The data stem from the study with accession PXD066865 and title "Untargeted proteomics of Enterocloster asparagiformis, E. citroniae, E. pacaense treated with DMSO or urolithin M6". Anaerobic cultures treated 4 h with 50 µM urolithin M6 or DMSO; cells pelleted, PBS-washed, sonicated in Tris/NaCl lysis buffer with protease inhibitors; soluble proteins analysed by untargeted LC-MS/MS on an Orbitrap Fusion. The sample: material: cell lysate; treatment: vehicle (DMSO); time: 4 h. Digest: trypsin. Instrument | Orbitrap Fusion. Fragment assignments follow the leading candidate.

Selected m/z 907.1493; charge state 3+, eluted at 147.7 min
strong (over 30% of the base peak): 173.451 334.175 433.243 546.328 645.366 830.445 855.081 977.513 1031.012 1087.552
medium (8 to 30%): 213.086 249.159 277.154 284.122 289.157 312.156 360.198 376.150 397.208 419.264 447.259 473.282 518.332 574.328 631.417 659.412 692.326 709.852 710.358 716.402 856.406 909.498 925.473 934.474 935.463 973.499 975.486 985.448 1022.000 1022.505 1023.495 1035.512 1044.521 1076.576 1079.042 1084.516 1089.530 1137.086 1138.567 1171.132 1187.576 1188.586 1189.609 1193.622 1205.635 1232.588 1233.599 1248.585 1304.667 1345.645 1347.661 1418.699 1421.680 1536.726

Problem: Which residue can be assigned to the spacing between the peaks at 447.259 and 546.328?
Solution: The observed gap, 99.069, agrees with the residue mass of valine (V), 99.068.

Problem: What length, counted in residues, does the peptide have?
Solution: The peptide has 25 residues.

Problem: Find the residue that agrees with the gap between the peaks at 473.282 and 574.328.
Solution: The interval measures 101.046 and matches threonine (T), residue mass 101.048.

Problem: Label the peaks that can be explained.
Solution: y3+ at 360.198; y4+ at 473.282; y5+ at 574.328; y6+ at 645.366; y7+ at 716.402; y8+ at 830.445; y9+ at 977.513; y10+ at 1076.576; y14+ at 1536.726; y19++ at 1031.012; y20++ at 1087.552; y21++ at 1137.086; y22++ at 1193.622; b3+ at 334.175; b4+ at 447.259; b5+ at 546.328; b6+ at 659.412; y11-NH3+ at 1188.586; y19-H2O++ at 1022.000; y19-NH3++ at 1022.505; y20-NH3++ at 1079.042; a4+ at 419.264; a5+ at 518.332; a6+ at 631.417; int PD at 213.086; int YL-CO at 249.159; int YL at 277.154; int PDA at 284.122; int IPDA at 397.208; int GYLV at 433.243

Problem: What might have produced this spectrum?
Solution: IGYLVIPDALKDSEEVFNAATIANR
Confidence: 99%

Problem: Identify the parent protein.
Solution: Aminotransferase (WMQ36_28745, A0ABV1DGS2, Enterocloster hominis), residues 254 to 278.

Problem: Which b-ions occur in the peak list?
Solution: b3, b4, b5 and b6.

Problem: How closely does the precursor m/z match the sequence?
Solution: The calculated value is m/z 907.1482, and the resulting error is +1.2 ppm.